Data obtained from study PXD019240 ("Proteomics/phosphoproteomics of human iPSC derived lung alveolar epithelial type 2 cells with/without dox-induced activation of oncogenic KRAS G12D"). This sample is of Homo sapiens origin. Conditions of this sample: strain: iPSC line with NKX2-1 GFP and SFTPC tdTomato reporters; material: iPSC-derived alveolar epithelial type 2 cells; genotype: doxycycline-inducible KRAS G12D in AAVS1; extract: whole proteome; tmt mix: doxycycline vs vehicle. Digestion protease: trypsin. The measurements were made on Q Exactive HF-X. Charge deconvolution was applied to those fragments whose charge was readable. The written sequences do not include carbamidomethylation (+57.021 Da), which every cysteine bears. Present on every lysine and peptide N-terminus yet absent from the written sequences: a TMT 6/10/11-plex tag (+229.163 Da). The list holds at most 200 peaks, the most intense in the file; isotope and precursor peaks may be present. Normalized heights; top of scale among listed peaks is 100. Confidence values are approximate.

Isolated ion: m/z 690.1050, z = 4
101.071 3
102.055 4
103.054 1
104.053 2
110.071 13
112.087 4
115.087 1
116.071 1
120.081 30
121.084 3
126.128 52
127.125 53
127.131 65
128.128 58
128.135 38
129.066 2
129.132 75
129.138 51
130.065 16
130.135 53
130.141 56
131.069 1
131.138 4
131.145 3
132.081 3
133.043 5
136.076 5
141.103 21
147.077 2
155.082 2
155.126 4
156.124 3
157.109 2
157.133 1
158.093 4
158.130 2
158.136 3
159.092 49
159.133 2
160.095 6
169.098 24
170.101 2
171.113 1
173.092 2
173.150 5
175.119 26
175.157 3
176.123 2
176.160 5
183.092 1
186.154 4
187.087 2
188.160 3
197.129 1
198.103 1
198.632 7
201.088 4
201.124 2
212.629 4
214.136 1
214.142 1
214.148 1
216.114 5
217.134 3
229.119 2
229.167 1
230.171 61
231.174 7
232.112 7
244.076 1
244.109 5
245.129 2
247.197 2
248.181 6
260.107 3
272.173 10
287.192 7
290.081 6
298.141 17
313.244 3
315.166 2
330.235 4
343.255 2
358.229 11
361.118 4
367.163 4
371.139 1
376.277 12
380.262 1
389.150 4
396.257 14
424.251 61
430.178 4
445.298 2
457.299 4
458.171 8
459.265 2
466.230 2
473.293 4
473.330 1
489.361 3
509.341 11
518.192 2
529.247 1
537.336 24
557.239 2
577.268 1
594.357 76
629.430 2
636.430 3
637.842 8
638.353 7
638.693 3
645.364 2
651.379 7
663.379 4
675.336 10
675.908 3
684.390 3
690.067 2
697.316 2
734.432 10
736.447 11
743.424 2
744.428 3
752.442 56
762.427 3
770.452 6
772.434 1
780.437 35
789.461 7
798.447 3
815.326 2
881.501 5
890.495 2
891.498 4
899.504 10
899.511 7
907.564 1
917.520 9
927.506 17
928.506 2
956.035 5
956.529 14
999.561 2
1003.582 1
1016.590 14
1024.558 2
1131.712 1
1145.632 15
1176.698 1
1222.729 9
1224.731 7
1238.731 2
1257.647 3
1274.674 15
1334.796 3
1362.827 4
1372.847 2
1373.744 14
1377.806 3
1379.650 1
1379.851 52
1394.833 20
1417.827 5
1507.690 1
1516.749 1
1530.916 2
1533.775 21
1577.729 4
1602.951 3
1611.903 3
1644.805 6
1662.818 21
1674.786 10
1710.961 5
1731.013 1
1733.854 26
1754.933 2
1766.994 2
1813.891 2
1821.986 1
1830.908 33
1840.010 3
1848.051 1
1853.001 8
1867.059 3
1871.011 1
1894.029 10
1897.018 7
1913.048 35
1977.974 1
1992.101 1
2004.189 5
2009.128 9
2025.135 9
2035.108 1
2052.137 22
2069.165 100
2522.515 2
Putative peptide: GHIGWFPAECVEEVQCKPR
Conf.: 99%
Other contenders: none
Mods: only the fixed ones
Molecular formula: C117[13C]8H191N31[15N]2O33S2
Calculated monoisotopic mass: 2756.3933 Da
Mass error: -0.9 ppm
Backbone bonds with an ion: 18 of 18
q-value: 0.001
Species: Homo sapiens
Order not shown by the fragments: none
Peak identities: imm Q (101.07); imm E (102.06); imm H (110.07); imm R-NH3 (112.09); imm F (120.08); imm F 13C (121.08); reporter ion (126.13); reporter ion (127.13); reporter ion (127.13); reporter ion (128.13); reporter ion (128.14); reporter ion (129.13); reporter ion (129.14); reporter ion (130.14); reporter ion (130.14); reporter ion (131.14); reporter ion (131.15); imm C(cam) (133.04); int. PA-CO (141.10); y1-H2O (157.11); y1-NH3 (158.09); imm W (159.09); imm W 13C (160.10); int. PA (169.10); int. PA 13C (170.10); int. IG (171.11); int. AE-CO (173.09); y1 (175.12); y1 13C (176.12); int. AE (201.09); int. VE-CO (201.12); b2 2+ (212.63); int. GW-CO (216.11); int. FP-CO (217.13); int. VE (229.12); cleaved tag (230.17); cleaved tag 13C (231.17); int. CV-CO (232.11); int. GW (244.11); int. FP (245.13); int. CV (260.11); y2 (272.17); b1 (287.19); int. EC (290.08); int. PAE (298.14); int. AEC (361.12); int. ECV-H2O (371.14); int. ECV (389.15); a2 (396.26); b2 (424.25); int. PAEC (458.17); y5 2+ (459.27); a3 (509.34); int. ECVE (518.19); b3 (537.34); int. PAECV (557.24); b4 (594.36); y3 (629.43); y8 2+ (637.84); a5 (752.44); b5-H2O (762.43); y4-NH3 (772.43); b5 (780.44); y4 (789.46); a6 (899.51); y5 (917.52); b6 (927.51); b6 13C (928.51); y6-NH3 (999.56); y6 (1016.59); b7 (1024.56); y7 (1145.63); y8-NH3 (1257.65); y8 (1274.67); y9 (1373.74); y10-NH3 (1516.75); y10 (1533.78); y11-H2O (1644.81); y11 (1662.82); y12 (1733.85); y13-NH3 (1813.89); y13 (1830.91); y14 (1977.97)